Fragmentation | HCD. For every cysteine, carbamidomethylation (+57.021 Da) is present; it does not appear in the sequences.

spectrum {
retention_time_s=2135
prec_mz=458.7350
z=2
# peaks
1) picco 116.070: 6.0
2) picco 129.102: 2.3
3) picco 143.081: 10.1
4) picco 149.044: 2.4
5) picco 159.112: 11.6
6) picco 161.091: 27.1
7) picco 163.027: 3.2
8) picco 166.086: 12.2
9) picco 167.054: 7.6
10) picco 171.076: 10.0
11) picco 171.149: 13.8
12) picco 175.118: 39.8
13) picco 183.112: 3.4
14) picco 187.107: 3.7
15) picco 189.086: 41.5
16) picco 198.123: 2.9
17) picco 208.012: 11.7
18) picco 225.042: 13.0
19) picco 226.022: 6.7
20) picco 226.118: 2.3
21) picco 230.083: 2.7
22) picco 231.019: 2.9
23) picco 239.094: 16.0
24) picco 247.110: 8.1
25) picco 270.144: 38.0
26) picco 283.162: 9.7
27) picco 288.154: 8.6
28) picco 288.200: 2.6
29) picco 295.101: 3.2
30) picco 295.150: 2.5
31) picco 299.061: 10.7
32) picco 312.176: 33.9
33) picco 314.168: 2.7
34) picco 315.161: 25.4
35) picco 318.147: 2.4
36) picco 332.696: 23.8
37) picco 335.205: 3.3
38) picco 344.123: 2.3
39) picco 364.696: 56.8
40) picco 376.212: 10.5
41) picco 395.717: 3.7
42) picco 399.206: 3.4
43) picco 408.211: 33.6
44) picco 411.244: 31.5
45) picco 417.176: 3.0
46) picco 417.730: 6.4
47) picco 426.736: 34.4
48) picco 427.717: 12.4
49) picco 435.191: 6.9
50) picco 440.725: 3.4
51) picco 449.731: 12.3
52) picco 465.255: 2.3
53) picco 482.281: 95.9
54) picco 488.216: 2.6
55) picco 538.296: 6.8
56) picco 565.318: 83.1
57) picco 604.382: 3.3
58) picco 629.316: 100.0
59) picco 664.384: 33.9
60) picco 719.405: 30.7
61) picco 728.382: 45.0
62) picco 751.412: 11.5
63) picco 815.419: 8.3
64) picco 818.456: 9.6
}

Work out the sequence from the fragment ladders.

A precursor at m/z 458.7350 with charge 2+ means a neutral mass of 915.455 Da.

y ions in order from the C-terminus, measured from water plus a proton (19.018):
y1 175.118: +156.100 = R
y2 312.176: +137.058 = H
y3 411.244: +99.068 = V
y4 482.281: +71.037 = A
y5 629.316: +147.035 = M(+15.99)
y6 728.382: +99.066 = V
y7 815.419: +87.037 = S
Remainder from the last y ion to MH+: 101.04 = T

b series | from N-terminus | start H+ (1.007):
b2 189.086: +188.079 = a gap, perhaps G + M, or S + T
b3 288.154: +99.068 = V
b4 435.191: +147.037 = M(+15.99)

The spectrum is assigned to TSVM[+15.9949]AVHR, calculated mass 915.460 Da.

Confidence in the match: 0.99
Interpreted peaks: y1 = 175.118, y2 = 312.176, y3 = 411.244, y4 = 482.281, y5 = 629.316, y5^2 = 315.161, y6 = 728.382, y6^2 = 364.696, y7 = 815.419, y7^2 = 408.211, b2 = 189.086, b3 = 288.154, b4 = 435.191, y2-17 = 295.150, y4-17 = 465.255, y5-64 = 565.318, y5-64^2 = 283.162, y6-64 = 664.384, y6-64^2 = 332.696, y7-64 = 751.412, y7-64^2 = 376.212, y7-18^2 = 399.206, b2-18 = 171.076, b3-18 = 270.144, b4-18 = 417.176, b5-18 = 488.216, a2 = 161.091, p-64^2 = 426.736, p-18^2 = 449.731, internal-SV-28 = 159.112, internal-SV = 187.107, internal-VM[+15.9949] = 247.110, internal-VM[+15.9949]A = 318.147